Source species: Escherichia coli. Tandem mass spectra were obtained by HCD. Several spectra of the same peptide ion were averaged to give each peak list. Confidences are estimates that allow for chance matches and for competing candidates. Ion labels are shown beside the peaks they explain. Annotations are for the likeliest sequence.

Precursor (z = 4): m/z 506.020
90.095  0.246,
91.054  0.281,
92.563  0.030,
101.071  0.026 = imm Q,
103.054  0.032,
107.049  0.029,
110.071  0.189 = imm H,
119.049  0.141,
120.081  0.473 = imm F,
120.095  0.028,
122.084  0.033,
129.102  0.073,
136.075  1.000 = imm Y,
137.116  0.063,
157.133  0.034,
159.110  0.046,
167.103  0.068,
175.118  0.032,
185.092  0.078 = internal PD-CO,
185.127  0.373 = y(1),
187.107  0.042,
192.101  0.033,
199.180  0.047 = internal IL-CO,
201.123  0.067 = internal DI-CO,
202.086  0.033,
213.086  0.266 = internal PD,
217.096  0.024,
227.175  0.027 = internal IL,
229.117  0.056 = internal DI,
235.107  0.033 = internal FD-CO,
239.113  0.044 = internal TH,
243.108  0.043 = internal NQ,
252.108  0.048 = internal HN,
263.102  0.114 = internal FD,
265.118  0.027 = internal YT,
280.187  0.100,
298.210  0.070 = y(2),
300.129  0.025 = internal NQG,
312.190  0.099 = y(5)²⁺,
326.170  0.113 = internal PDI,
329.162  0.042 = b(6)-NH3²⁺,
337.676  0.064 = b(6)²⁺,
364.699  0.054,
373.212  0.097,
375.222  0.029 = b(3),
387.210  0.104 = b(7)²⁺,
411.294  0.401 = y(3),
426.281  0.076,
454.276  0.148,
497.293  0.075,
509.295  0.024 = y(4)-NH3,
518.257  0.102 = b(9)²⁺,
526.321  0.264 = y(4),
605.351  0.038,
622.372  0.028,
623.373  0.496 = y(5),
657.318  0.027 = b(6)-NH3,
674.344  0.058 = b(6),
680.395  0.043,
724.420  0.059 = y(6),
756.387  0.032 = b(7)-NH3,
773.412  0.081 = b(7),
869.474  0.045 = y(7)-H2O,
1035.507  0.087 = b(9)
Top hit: K(+8)THNQGVFDVYTPDILR(+10)
Certainty: 0.99
Close rivals: none in contention
Formula: C78[13C]12H139N19[15N]6O27; Monoisotopic mass: 2020.0497 Da; Explained intensity: 73%; Bond coverage: 10 of 16; Species: Escherichia coli